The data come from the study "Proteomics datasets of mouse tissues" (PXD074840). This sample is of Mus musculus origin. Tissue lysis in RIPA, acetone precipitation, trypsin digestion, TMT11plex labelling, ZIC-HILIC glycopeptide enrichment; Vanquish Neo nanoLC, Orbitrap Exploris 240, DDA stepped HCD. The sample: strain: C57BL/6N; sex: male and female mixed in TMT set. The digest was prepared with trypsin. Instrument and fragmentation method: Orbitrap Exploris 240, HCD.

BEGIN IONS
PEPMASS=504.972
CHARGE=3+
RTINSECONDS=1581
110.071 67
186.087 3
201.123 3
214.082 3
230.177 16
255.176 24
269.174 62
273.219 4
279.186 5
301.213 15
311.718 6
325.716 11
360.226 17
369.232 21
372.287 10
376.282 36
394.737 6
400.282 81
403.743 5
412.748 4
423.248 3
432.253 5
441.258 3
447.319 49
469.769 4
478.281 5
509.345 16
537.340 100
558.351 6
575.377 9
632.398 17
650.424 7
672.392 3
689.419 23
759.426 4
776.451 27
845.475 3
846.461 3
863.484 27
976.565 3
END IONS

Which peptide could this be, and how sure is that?
[+229.1629]-AVHLSSGGQAK[+229.1629]
Estimated confidence: probable

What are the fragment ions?
m/z 110.071: imm(H)
m/z 186.087: int GQ
m/z 201.123: int LS
m/z 269.174: b3++
m/z 273.219: a1
m/z 301.213: b1
m/z 325.716: b4++
m/z 360.226: b5-H2O++
m/z 369.232: b5++
m/z 372.287: a2
m/z 376.282: y1
m/z 400.282: b2
m/z 403.743: b6-H2O++
m/z 412.748: b6++
m/z 432.253: b7-H2O++
m/z 441.258: b7++
m/z 447.319: y2
m/z 469.769: b8++
m/z 509.345: a3
m/z 537.340: b3
m/z 558.351: y3-NH3
m/z 575.377: y3
m/z 632.398: y4
m/z 650.424: b4
m/z 672.392: y5-NH3
m/z 689.419: y5
m/z 759.426: y6-NH3
m/z 776.451: y6
m/z 845.475: y7-H2O
m/z 846.461: y7-NH3
m/z 863.484: y7
m/z 976.565: y8

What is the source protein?
Gamma-crystallin S (Crygs, O35486), residues 85 to 95.

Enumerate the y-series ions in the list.
y1, y2, y3, y4, y5, y6, y7 and y8.